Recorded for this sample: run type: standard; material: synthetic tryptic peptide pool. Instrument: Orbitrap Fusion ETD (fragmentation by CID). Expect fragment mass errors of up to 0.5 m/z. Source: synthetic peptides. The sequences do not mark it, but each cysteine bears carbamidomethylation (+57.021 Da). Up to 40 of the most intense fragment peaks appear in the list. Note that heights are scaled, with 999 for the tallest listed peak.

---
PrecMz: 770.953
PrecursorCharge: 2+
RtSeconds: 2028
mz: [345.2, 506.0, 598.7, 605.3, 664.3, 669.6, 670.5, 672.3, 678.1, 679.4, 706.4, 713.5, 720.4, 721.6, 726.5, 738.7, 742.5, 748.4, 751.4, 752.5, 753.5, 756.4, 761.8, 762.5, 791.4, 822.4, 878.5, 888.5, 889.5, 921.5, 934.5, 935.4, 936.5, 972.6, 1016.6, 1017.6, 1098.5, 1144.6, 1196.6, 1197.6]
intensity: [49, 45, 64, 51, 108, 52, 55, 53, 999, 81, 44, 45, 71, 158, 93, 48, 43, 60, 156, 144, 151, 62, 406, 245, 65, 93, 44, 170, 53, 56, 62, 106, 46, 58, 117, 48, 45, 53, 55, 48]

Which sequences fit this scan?
VSPLQKSEIVDVVK [0.99]

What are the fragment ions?
y3: 345.2
y6: 672.3
y12²⁺: 678.1
y13²⁺: 721.6
precursor-H2O²⁺: 761.8
y8: 888.5
y8 13C: 889.5
y9: 1016.6
y9 13C: 1017.6
y10: 1144.6
b11: 1196.6
b11 13C: 1197.6

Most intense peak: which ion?
m/z: 678.1 | Ion: y12²⁺ | Description: the last 12 residues (PLQKSEIVDVVK), charge 2+